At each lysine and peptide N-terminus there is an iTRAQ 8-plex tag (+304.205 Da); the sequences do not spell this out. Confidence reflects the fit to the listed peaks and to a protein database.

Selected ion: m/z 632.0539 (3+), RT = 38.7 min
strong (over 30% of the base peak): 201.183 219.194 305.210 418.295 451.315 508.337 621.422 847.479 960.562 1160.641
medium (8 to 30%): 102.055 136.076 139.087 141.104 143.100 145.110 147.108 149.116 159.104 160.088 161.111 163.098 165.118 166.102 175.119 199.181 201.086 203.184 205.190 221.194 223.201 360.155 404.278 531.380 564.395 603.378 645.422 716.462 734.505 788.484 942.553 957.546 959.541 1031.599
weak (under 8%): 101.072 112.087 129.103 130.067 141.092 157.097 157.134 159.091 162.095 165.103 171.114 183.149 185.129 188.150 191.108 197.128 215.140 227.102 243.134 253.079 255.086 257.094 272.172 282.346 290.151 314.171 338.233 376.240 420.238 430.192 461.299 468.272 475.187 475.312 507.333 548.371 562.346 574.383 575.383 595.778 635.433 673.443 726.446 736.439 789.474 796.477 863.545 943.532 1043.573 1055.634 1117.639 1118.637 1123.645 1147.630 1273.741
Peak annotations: 508.34 is y2 | 847.48 is b5 | 451.32 is y1 | 418.30 is b1 | 1160.64 is b8 | 621.42 is y3 | 960.56 is b6 | 305.21 is cleaved tag | 531.38 is b2 | 1031.60 is b7 | 102.06 is imm(E) | 942.55 is b6-H2O | 645.42 is b3 | 734.51 is y4 | 863.55 is y5 | 943.53 is b6-NH3 | 430.19 is internal LNSD | 314.17 is internal LAE
Sequence: LLNSDLAELIGK (prob. 99%)
Matched intensity: 40%
Backbone bonds with an ion: 10 of 11
Observed mass: 1893.140 Da
Order taken from the database: S4-D5

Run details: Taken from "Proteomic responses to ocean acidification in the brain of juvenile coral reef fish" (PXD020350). This sample is of Acanthochromis polyacanthus origin. Digested with trypsin. Instrument of acquisition: Q Exactive HF.